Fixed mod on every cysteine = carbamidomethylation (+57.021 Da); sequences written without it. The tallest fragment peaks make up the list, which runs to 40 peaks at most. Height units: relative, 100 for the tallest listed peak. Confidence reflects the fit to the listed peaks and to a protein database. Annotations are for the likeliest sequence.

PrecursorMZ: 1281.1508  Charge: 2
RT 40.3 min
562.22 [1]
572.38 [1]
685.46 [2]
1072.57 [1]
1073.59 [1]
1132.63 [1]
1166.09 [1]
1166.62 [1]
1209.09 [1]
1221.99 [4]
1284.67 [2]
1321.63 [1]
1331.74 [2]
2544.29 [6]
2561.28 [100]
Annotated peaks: 572.38 y6 | 685.46 y7 | 1132.63 y11 | 1166.09 y23++ | 2561.28 parent
Assignment: ETGMPHGVIAHSPDGQFDLAALVAK
Confidence: low, 60%
Lower-ranked matches: another sequence or form (low, 40%)

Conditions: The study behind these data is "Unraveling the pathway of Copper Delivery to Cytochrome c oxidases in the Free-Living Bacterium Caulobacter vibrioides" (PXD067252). The sample analysed here came from Caulobacter vibrioides NA1000. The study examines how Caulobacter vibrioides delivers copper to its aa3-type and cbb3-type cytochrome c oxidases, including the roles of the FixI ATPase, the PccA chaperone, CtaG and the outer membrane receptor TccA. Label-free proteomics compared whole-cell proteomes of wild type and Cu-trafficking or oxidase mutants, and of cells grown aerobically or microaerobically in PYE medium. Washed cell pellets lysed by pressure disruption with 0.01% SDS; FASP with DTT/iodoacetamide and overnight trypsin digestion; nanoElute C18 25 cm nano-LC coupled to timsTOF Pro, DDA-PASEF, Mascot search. Sample details: strain: NA1000; material: whole cells. Proteins were subjected to digestion with trypsin. What were the spectra measured on? timsTOF Pro.